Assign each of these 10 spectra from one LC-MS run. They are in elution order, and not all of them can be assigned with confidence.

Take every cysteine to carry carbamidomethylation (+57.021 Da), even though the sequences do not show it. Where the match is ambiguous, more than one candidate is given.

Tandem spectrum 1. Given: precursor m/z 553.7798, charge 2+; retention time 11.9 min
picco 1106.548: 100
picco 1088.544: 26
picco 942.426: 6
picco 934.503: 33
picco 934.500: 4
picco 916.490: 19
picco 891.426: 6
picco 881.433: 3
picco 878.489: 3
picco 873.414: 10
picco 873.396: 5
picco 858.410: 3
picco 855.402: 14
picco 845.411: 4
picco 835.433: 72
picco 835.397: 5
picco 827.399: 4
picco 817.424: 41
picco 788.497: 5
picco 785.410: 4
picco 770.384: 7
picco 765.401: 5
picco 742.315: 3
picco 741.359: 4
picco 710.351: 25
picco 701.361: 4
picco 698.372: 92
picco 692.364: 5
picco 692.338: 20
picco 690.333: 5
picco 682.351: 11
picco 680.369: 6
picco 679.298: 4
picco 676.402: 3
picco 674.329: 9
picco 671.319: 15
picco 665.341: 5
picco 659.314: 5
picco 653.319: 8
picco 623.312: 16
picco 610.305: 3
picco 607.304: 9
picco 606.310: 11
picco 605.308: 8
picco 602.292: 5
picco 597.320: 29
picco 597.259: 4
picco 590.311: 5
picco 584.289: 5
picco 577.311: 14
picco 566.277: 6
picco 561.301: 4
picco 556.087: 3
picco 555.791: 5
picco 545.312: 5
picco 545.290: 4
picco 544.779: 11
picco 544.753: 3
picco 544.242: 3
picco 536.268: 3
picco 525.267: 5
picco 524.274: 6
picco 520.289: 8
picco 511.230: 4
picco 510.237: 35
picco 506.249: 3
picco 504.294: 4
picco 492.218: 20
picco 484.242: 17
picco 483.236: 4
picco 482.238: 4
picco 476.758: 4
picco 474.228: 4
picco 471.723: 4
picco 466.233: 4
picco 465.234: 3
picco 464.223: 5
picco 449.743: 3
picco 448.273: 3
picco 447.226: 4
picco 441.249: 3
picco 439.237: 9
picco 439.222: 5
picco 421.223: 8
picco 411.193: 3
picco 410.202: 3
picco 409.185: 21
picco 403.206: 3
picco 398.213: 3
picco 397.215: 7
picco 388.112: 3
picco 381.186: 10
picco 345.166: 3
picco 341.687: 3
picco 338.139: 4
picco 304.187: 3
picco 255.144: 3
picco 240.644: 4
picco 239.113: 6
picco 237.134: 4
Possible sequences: {"GDVHTLSYSK": "99%"}
Precursor mass error: +4.2 ppm; Matched intensity: 62%; Neutral mass: 1105.545 Da
Annotated peaks: 1106.548 (prec+), 698.372 (y6+), 835.433 (y7+), 817.424 (y7-H2O+), 510.237 (b5+), 597.320 (y5+), 710.351 (b7+), 409.185 (b4+), 492.218 (b5-H2O+), 692.338 (b7-H2O+), 916.490 (y8-H2O+), 484.242 (y4+), 623.312 (b6+), 855.402 (b8-H2O+), 682.351 (a7+), 544.779 (prec-H2O++), 381.186 (a4+), 873.414 (b8+), 605.308 (b6-H2O+), 397.215 (y3+), 680.369 (y6-H2O+), 239.113 (internal-HT), 942.426 (b9-H2O+), 525.267 (y9++), 338.139 (internal-SYS), 237.134 (internal-VH), 934.500 (y8+), 466.233 (y4-H2O+), 471.723 (b9-H2O++), 482.238 (a5+), 465.234 (internal-TLSY)

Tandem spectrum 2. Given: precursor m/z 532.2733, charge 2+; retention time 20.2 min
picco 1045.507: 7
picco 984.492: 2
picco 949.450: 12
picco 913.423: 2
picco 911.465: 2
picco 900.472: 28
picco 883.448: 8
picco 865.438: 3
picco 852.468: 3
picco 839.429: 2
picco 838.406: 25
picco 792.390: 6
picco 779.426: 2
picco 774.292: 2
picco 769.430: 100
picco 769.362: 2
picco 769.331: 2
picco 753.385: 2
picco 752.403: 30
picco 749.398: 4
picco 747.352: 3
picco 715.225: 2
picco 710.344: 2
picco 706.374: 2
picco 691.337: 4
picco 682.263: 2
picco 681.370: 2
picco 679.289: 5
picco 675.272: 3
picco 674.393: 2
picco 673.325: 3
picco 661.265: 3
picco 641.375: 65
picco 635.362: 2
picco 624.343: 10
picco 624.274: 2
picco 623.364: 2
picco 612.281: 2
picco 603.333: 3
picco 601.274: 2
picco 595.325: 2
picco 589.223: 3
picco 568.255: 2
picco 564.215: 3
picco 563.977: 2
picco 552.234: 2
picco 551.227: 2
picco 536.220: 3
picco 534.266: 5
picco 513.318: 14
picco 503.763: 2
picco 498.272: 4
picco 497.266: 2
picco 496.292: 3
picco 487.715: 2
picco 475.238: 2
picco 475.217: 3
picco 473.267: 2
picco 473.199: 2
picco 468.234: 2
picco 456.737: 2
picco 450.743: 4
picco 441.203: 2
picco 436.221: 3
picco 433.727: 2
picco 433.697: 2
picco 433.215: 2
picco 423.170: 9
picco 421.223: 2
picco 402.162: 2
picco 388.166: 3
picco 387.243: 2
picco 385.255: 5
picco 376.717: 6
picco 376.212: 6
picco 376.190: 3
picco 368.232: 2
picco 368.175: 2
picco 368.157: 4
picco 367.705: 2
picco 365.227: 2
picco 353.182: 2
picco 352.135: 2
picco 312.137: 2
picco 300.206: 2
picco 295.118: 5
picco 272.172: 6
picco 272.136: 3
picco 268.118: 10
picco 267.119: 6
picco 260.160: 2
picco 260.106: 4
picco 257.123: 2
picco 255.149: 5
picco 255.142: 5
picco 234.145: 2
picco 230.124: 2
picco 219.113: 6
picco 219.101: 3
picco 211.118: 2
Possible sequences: {"YMQQQIPR": "99%"}
Precursor mass error: +3.8 ppm; Matched intensity: 56%; Neutral mass: 1062.532 Da
Annotated peaks: 769.430 (y6+), 641.375 (y5+), 752.403 (y6-NH3+), 900.472 (y7+), 513.318 (y4+), 624.343 (y5-NH3+), 423.170 (b3+), 883.448 (y7-NH3+), 267.119 (a2+), 272.172 (y2+), 385.255 (y3+), 679.289 (b5+), 255.142 (y2-NH3+), 260.106 (internal-MQ), 450.743 (y7++), 661.265 (b5-H2O+), 496.292 (y4-NH3+), 388.166 (internal-MQQ), 368.232 (y3-NH3+), 551.227 (b4+), 257.123 (internal-QQ)

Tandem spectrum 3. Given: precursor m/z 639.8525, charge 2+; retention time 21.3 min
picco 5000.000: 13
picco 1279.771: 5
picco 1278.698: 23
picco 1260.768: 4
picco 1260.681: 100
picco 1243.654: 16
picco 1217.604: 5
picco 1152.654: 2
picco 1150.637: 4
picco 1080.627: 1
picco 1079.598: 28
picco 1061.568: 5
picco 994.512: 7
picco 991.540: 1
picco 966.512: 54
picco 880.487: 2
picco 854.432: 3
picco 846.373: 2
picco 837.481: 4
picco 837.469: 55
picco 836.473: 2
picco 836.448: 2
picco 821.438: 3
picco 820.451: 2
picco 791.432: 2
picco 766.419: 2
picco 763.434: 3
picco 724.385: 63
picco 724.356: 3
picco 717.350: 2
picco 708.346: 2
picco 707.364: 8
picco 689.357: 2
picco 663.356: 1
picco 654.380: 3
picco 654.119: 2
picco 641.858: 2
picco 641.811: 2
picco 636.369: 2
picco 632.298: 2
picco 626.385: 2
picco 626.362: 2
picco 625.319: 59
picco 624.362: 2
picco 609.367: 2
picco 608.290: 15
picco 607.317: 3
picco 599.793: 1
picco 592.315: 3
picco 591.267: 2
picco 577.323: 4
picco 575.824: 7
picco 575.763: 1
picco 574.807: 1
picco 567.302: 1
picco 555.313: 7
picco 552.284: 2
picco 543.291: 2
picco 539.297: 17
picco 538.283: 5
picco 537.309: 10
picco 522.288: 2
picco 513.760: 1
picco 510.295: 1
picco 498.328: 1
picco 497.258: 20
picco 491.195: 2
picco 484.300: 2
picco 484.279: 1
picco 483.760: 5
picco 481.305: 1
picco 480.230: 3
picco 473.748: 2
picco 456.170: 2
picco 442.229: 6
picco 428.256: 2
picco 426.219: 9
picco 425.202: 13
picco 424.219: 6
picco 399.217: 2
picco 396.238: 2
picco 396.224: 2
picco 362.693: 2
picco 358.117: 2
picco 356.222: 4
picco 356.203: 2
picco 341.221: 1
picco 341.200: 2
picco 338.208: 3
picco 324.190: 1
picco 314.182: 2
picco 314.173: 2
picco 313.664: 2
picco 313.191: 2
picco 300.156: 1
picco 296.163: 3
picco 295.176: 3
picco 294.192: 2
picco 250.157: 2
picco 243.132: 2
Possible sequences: {"QALELVQAHNR": "99%"}
Precursor mass error: +5.0 ppm; Matched intensity: 61%; Neutral mass: 1277.690 Da
Annotated peaks: 724.385 (y6+), 625.319 (y5+), 837.469 (y7+), 966.512 (y8+), 1079.598 (y9+), 1278.698 (prec+), 497.258 (y4+), 608.290 (y5-NH3+), 425.202 (b4-NH3+), 537.309 (b5-H2O+), 426.219 (y3+), 707.364 (y6-NH3+), 555.313 (b5+), 575.824 (y10++), 442.229 (b4+), 424.219 (b4-H2O+), 538.283 (b5-NH3+), 1061.568 (y9-H2O+), 483.760 (y8++), 1150.637 (y10+), 480.230 (y4-NH3+), 295.176 (b3-H2O+), 654.380 (b6+), 296.163 (b3-NH3+), 626.385 (a6+), 636.369 (b6-H2O+), 836.448 (b8-NH3+), 313.191 (b3+), 314.173 (internal-ALE), 243.132 (internal-LE), 362.693 (y6++), 820.451 (y7-NH3+), 567.302 (y10-NH3++), 341.221 (internal-LVQ)

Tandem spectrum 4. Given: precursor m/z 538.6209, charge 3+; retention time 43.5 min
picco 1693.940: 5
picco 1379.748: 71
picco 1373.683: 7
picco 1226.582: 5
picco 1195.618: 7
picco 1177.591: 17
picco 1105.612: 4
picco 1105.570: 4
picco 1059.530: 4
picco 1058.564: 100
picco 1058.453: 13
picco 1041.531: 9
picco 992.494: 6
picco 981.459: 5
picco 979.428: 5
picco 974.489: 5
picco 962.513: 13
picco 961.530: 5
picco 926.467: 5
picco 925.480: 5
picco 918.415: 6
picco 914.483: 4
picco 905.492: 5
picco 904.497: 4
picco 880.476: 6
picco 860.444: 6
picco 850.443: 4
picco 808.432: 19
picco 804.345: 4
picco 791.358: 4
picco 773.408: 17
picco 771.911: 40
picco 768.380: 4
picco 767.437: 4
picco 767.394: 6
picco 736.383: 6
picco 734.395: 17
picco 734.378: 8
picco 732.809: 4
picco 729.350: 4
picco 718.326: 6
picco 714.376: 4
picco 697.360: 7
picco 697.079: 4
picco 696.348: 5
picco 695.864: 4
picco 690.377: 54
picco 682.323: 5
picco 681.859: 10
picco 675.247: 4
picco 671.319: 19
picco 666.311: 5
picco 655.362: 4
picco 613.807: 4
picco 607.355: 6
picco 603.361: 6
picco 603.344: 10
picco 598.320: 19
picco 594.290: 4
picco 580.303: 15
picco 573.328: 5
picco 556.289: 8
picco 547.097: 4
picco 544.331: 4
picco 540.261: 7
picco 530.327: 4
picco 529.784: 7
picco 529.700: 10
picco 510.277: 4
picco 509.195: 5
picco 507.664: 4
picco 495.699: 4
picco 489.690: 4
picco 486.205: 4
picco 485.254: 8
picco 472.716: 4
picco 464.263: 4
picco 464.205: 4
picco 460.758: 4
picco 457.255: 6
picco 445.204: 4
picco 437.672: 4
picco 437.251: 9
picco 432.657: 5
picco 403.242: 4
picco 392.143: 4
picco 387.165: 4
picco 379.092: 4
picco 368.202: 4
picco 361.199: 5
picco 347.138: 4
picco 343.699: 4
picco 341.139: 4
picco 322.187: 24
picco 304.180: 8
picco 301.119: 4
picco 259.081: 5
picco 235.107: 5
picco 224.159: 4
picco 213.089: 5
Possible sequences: {"AYALHPGGIMTNLQK": "99%"}
Precursor mass error: +0.8 ppm; Matched intensity: 49%; Neutral mass: 1612.841 Da
Annotated peaks: 1058.564 (y10+), 1379.748 (y13+), 690.377 (y13++), 771.911 (y14++), 322.187 (internal-ALH), 598.320 (y11++), 1177.591 (y11-H2O+), 681.859 (y13-NH3++), 603.344 (y5+), 1041.531 (y10-NH3+), 556.289 (b5+), 734.378 (y6+), 485.254 (internal-YALH), 1195.618 (y11+), 529.784 (y10++), 880.476 (b9+), 767.394 (b8+), 235.107 (b2+), 961.530 (y9+), 1226.582 (b12+), 613.807 (b12++), 904.497 (y8+), 347.138 (internal-MTN)

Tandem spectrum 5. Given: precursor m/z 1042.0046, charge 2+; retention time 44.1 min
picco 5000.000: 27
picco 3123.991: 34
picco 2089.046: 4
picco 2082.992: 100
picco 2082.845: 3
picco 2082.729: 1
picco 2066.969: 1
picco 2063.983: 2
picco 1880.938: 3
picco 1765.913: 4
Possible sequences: {"SDDPLKLTDAELNEEHTR": "60%"}
Neutral mass: 2081.995 Da
Annotated peaks: 2082.992 (prec+), 1765.913 (y15+), 1880.938 (y16+)

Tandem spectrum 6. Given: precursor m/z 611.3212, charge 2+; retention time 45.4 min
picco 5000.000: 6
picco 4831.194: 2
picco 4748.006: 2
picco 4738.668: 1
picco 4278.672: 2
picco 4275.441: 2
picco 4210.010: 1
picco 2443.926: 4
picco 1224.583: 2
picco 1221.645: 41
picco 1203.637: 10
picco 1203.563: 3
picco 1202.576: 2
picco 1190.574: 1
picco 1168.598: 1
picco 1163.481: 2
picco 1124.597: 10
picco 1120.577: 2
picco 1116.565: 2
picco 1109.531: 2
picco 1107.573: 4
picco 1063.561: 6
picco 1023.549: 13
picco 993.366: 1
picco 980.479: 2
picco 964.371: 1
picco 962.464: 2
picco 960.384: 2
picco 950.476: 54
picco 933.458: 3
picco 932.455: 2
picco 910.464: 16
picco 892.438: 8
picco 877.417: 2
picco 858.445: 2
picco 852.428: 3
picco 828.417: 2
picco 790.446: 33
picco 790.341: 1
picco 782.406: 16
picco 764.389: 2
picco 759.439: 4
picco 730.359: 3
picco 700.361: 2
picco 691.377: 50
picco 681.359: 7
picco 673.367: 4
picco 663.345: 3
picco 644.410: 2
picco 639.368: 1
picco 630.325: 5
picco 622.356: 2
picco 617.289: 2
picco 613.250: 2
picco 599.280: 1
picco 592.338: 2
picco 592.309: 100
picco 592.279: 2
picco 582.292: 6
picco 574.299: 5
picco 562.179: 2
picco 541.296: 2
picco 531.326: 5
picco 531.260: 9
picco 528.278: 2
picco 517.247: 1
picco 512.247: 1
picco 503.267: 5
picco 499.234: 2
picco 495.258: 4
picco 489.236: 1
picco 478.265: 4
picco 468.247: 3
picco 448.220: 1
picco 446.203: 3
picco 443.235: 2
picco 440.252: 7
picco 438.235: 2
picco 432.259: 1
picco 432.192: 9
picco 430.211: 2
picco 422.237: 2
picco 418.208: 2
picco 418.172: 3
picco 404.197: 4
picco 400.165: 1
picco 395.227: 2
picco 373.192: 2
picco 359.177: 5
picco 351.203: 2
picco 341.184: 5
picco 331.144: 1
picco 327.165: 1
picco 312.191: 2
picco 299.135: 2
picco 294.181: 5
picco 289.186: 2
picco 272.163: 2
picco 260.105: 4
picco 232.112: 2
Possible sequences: {"TGICVVPGSGFK": "99%"}
Precursor mass error: +4.5 ppm; Matched intensity: 55%; Neutral mass: 1220.628 Da
Annotated peaks: 592.309 (y6+), 950.476 (y9+), 691.377 (y7+), 790.446 (y8+), 432.192 (b4+), 531.260 (b5+), 1063.561 (y10+), 630.325 (b6+), 341.184 (internal-VPGS), 294.181 (y2+), 574.299 (y6-H2O+), 503.267 (a5+), 359.177 (internal-CVV), 260.105 (internal-CV), 495.258 (y5+), 673.367 (y7-H2O+), 404.197 (a4+), 446.203 (internal-PGSGF), 933.458 (y9-NH3+), 373.192 (internal-ICV), 351.203 (y3+), 232.112 (internal-CV-CO), 430.211 (internal-GICV), 1120.577 (y11+), 299.135 (internal-PGSG), 438.235 (y4+), 272.163 (b3+), 331.144 (internal-GIC)

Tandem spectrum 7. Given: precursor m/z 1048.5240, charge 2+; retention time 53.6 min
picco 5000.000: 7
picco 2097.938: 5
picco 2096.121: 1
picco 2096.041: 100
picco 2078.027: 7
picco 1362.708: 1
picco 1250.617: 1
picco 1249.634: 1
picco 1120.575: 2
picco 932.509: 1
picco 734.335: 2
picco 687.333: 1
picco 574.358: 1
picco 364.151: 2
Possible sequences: {"ESFVAAEIESTKDDQVTVK": "90%"}
Precursor mass error: +0.6 ppm; Matched intensity: 84%; Protein: Myosin heavy chain (EDS130_LOCUS12759, A0A814DMT6); Position in protein: 189-207; Neutral mass: 2095.033 Da
Annotated peaks: 2096.041 (prec+), 734.335 (b7+), 1120.575 (y10+), 364.151 (b3+), 1362.708 (y12+), 574.358 (y5+), 1249.634 (y11+), 932.509 (y8+)

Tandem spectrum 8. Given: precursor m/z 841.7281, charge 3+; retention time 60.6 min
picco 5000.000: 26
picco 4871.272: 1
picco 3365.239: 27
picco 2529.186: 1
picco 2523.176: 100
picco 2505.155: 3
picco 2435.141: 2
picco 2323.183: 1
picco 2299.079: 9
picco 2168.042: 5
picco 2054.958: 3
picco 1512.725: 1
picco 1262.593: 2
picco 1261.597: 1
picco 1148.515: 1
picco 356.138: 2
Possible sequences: {"AHM(+15.99)IDNIAEHLQQCTDQDIVR": "90%"}
Precursor mass error: -0.7 ppm; Matched intensity: 62%; Neutral mass: 2522.162 Da
Annotated peaks: 2523.176 (prec+), 2168.042 (y18+), 2054.958 (y17+), 1262.593 (b11+ iso1), 356.138 (b3+), 1261.597 (b11+), 1148.515 (b10+), 1512.725 (y12+)

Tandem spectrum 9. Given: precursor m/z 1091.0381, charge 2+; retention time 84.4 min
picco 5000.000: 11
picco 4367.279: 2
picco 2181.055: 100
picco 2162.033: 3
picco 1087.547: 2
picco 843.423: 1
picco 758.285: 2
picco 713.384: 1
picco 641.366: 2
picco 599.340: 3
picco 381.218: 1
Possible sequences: {"KLEIDNMSYPFSDFLYAK": "90%"}
Precursor mass error: +5.3 ppm; Matched intensity: 86%; Neutral mass: 2180.062 Da
Annotated peaks: 2181.055 (prec+), 599.340 (b5+), 1087.547 (y9+), 641.366 (y5+), 381.218 (y3+), 843.423 (y7+), 713.384 (b6+)

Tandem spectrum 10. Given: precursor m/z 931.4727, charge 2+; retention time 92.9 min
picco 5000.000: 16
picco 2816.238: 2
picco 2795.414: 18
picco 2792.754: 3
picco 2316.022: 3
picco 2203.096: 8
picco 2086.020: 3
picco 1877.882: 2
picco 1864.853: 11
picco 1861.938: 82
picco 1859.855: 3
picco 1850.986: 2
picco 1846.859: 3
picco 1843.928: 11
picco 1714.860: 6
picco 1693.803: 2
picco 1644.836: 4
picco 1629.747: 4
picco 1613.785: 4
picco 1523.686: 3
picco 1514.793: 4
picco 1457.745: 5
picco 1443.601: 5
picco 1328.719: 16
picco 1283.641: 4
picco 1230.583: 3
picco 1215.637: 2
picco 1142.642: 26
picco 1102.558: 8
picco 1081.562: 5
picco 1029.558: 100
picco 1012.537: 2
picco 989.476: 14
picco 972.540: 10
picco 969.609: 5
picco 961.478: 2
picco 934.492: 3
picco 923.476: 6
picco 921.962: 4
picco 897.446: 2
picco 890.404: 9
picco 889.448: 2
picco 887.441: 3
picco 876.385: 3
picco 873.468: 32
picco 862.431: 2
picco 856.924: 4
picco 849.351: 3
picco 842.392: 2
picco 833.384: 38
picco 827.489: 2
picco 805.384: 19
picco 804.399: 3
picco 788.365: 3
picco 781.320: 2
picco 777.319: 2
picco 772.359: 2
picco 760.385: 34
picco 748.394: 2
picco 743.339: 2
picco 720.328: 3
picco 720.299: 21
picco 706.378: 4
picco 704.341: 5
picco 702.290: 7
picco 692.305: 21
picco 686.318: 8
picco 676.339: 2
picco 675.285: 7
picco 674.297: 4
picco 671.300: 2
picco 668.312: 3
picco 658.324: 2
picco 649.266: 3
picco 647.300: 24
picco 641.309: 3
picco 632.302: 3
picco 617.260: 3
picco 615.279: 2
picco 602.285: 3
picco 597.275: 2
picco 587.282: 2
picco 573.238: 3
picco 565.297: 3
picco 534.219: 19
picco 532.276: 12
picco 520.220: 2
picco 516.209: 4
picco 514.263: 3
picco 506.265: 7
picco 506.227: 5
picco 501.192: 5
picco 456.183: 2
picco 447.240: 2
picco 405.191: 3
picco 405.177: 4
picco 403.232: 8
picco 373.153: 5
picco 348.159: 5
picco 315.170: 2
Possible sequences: {"FAEGEWIGVILDEAQGK": "99%"}
Precursor mass error: +2.7 ppm; Matched intensity: 67%; Neutral mass: 1860.931 Da
Annotated peaks: 1029.558 (y10+), 1861.938 (prec+), 833.384 (b7+), 760.385 (y7+), 873.468 (y8+), 1142.642 (y11+), 647.300 (y6+), 720.299 (b6+), 692.305 (a6+), 805.384 (a7+), 534.219 (b5+), 1328.719 (y12+), 989.476 (b9+), 532.276 (y5+), 972.540 (y9+), 890.404 (b8+), 1102.558 (b10+), 403.232 (y4+), 702.290 (b6-H2O+), 1714.860 (y16+), 348.159 (b3+), 506.227 (a5+), 373.153 (internal-GEW), 405.177 (b4+), 1514.793 (y14+), 516.209 (b5-H2O+), 514.263 (y5-H2O+), 1012.537 (y10-NH3+), 315.170 (y3-NH3+), 1215.637 (b11+), 961.478 (a9+)

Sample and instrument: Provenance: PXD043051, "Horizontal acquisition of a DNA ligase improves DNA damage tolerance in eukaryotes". The sample derives from Adineta vaga. Sample conditions: material: whole animal soluble protein extract. Peptides were generated by digestion with trypsin. Instrument used: timsTOF Pro.